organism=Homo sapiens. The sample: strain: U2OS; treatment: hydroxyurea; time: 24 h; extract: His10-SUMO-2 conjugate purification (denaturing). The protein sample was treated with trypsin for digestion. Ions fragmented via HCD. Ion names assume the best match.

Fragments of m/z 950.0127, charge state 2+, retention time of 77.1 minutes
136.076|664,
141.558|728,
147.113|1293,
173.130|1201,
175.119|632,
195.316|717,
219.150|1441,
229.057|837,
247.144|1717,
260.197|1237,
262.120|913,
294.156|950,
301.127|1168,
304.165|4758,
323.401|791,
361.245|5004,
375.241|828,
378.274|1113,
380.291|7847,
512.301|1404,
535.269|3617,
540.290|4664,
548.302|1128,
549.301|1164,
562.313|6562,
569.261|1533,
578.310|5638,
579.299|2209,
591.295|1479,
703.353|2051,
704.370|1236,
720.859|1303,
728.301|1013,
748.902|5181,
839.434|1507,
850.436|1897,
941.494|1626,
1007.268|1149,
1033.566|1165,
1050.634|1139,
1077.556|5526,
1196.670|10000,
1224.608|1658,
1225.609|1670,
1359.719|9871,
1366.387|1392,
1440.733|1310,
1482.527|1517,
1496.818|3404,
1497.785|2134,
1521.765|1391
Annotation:
147.113 → y_1
260.197 → y_2
361.245 → y_3
1196.670 → y_10
1359.719 → y_11
1496.818 → y_12
748.902 → y_12++
247.144 → b_2
304.165 → b_3
540.290 → b_5
703.353 → b_6
850.436 → b_7
1077.556 → b_9
1224.608 → b_10
1521.765 → b_13-NH3
219.150 → a_2
512.301 → a_5
941.494 → precursor-NH3++
262.120 → int FN
294.156 → int GVH
301.127 → int HY
136.076 → Y immonium
1225.609 → b_10 isotope
Call: VFGVHYFNIFNTVTLK
Match confidence: 99%
Elemental formula: C93H135N21O22; Mass error: +0.9 ppm; Share of listed intensity explained: 57%; Protein match: RecQ-like DNA helicase BLM (BLM, P54132); Organism: Homo sapiens; Neutral mass: 1898.011 Da; Order not fixed by the main ion series: V1-F2, N8-I9, N11-V13